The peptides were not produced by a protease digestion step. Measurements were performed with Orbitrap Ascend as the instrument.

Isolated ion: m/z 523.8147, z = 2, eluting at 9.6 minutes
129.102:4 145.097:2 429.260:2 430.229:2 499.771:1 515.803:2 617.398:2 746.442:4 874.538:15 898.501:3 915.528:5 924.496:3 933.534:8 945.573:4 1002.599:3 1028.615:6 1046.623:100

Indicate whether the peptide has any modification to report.
No, none to report.

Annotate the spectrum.
y5 = 617.398, y6 = 746.442, y7 = 874.538, y8 = 945.573, b4 = 430.229, b8 = 915.528, y7-NH3++ = 429.260, b8-NH3 = 898.501, a2 = 145.097, prec = 1046.623

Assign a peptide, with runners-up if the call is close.
1) TAKEKKTQL 99%

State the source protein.
Cohesin subunit SA-2 (STAG2, Q8N3U4), residues 549 to 557.